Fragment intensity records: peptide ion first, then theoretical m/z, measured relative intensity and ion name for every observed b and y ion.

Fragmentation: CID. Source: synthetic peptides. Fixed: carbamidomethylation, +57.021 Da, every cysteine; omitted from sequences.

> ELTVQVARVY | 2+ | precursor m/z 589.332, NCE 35
182.081	190	y1+
243.134	70	b2+
281.150	440	y2+
344.182	90	b3+
368.211	40	y6++
417.745	30	y7++
437.251	659	y3+
443.250	110	b4+
449.261	999	b8++
468.269	80	y8++
498.795	889	b9++
508.288	889	y4+
524.811	20	y9++
571.309	380	b5+
607.356	599	y5+
670.377	170	b6+
735.415	999	y6+
741.414	210	b7+
834.483	190	y7+
897.515	749	b8+
935.531	260	y8+
996.584	450	b9+

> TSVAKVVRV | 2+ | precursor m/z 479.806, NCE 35
189.087	121	b2+
274.187	138	y2+
288.155	241	b3+
300.713	121	y5++
336.232	258	y6++
343.216	17	b7++
359.193	207	b4+
373.256	396	y3+
385.766	913	y7++
421.266	689	b8++
429.282	293	y8++
472.324	999	y4+
487.287	34	b5+
586.356	155	b6+
600.419	775	y5+
671.456	964	y6+
685.424	69	b7+
770.525	190	y7+

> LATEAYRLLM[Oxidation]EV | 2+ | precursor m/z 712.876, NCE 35
247.129	20	y2+
388.720	10	y6++
394.164	190	y3+
415.219	20	b4+
486.256	30	b5+
507.248	70	y4+
570.292	20	y9++
589.816	210	b10++
620.332	150	y5+
649.319	60	b6+
654.337	999	b11++
656.334	110	y11++
776.433	100	y6+
805.420	130	b7+
918.504	140	b8+
939.497	110	y7+
1010.534	60	y8+
1031.588	440	b9+
1139.577	20	y9+
1178.624	220	b10+
1240.624	20	y10+
1307.666	20	b11+

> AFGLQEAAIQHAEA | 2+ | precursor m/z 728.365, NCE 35
219.113	20	b2+
276.134	70	b3+
370.190	10	y7++
389.218	60	b4+
427.194	140	y4+
517.277	60	b5+
534.259	20	y10++
555.252	140	y5+
583.801	80	b11++
590.801	40	y11++
619.312	190	y12++
646.320	140	b6+
668.336	360	y6+
683.841	999	b13++
692.846	30	y13++
717.357	70	b7+
739.373	190	y7+
788.394	240	b8+
810.410	260	y8+
901.478	210	b9+
939.453	250	y9+
1029.536	110	b10+
1067.512	180	y10+
1166.595	50	b11+
1180.596	30	y11+
1237.617	140	y12+

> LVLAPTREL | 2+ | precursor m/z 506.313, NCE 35
213.160	280	b2+
308.177	140	y5++
326.244	220	b3+
397.281	519	b4+
400.237	140	y7++
417.246	10	y3+
440.766	90	b8++
449.771	60	y8++
615.346	999	y5+
686.383	270	y6+
751.482	40	b7+
799.467	599	y7+
880.525	20	b8+
898.536	10	y8+

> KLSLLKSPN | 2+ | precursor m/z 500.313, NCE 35
230.114	110	y2+
242.186	170	b2+
317.146	90	y3+
329.218	20	b3+
379.724	120	y7++
434.287	90	b8++
436.266	80	y8++
442.302	80	b4+
445.241	90	y4+
555.386	110	b5+
558.325	90	y5+
671.409	50	y6+
683.481	150	b6+
758.441	999	y7+
770.513	70	b7+
867.566	20	b8+
871.525	260	y8+

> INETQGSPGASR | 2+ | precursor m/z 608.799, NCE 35
228.134	110	b2+
262.151	80	y2+
333.188	20	y3+
357.177	130	b3+
390.210	30	y4+
430.715	20	y9++
458.225	110	b4+
487.262	999	y5+
495.236	40	y10++
552.257	110	y11++
574.294	180	y6+
586.283	230	b5+
631.316	759	y7+
643.305	50	b6+
730.337	220	b7+
759.374	350	y8+
860.422	350	y9+
884.411	10	b9+
955.448	50	b10+
989.465	210	y10+
1042.480	20	b11+
1103.508	10	y11+

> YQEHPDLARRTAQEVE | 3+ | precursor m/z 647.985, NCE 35
292.129	50	b2+
421.172	30	b3+
530.281	30	y9++
558.231	40	b4+
575.267	20	y5+
586.823	290	y10++
633.821	30	b10++
684.344	10	b11++
692.863	380	y12++
761.392	420	y13++
770.310	70	b6+
783.892	10	b13++
825.913	999	y14++
848.414	80	b14++
889.943	40	y15++
897.948	90	b15++